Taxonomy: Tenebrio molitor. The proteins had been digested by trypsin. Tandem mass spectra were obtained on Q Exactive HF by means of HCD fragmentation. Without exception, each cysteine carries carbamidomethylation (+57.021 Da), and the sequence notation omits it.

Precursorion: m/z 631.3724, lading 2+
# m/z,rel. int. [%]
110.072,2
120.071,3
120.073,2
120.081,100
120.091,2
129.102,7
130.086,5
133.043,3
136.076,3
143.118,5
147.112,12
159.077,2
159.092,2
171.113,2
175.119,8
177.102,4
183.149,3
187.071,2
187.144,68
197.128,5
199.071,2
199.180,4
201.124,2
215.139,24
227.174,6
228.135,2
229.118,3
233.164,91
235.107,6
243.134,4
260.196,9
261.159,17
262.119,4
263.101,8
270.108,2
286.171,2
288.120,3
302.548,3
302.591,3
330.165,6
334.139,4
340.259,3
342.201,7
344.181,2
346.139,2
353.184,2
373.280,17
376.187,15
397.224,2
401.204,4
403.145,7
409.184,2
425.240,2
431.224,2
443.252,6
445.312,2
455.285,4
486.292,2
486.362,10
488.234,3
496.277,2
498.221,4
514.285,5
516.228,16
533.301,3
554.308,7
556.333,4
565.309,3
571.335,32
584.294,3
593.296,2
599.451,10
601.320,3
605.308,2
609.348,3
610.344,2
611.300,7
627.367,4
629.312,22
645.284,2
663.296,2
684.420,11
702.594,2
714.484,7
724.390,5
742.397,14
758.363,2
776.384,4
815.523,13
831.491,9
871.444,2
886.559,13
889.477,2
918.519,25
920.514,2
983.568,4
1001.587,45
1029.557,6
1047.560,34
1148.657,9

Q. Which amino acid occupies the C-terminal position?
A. Lysine (K).

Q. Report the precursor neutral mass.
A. 1260.730 Da, from (m/z − 1.00728) × 2.

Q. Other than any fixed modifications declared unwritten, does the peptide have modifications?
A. No modification to report.

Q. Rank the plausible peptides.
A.
1) LFDATDLLLLK 99%

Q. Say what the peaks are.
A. Imm-F (120.081) | y_1-H2O (129.102) | y_1-NH3 (130.086) | y_1 (147.112) | int. DA-CO (159.077) | int. DA (187.071) | int. LL-CO (199.180) | int. DL-CO (201.124) | int. LL (227.174) | int. DL (229.118) | a_2 (233.164) | int. FD-CO (235.107) | y_2 (260.196) | b_2 (261.159) | int. FD (263.101) | int. DAT-H2O (270.108) | int. DAT (288.120) | int. TDL (330.165) | int. FDA (334.139) | int. LLL (340.259) | int. DLL (342.201) | y_3 (373.280) | b_3 (376.187) | int. ATDL (401.204) | int. DATD (403.145) | int. TDLL (443.252) | int. DLLL (455.285) | y_4 (486.362) | y_5 (599.451) | b_6-H2O (645.284) | b_6 (663.296) | b_7-H2O (758.363) | b_7 (776.384) | y_7 (815.523) | y_8 (886.559) | y_9-H2O (983.568) | y_9 (1001.587) | y_10 (1148.657)